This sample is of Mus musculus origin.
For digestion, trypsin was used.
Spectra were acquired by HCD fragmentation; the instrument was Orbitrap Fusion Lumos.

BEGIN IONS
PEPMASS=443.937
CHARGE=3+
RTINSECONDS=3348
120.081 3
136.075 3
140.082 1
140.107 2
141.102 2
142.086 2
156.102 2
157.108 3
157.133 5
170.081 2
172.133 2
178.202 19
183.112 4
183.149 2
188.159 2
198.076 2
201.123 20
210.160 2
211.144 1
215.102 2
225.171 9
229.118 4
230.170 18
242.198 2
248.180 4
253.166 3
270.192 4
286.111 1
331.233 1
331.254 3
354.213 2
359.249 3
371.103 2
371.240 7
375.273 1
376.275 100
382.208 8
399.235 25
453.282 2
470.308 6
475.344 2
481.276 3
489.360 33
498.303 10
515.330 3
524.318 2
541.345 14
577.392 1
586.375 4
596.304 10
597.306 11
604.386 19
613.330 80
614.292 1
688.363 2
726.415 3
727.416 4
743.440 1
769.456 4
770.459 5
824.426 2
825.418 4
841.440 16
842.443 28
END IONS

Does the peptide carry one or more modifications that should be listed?
Yep: a TMT 6/10/11-plex tag on K9.

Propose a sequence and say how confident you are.
RLEVDIDIK[+229.1629]
Confidence: confident, 99%

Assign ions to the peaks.
201.123	internal EV-CO
215.102	internal VD
229.118	internal EV
230.170	whole tag
242.198	a2
253.166	b2-NH3
270.192	b2
359.249	y1-NH3
371.240	a3
376.275	y1
382.208	b3-NH3
399.235	b3
470.308	a4
481.276	b4-NH3
489.360	y2
498.303	b4
586.375	y3-H2O
596.304	b5-NH3
604.386	y3
613.330	b5
726.415	b6
841.440	b7

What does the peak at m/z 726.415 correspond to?
m/z 726.415, ion b6, the first 6 residues (RLEVDI), charge 1+.

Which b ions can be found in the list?
b2, b3, b4, b5, b6 and b7.

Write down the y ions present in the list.
y1, y2 and y3.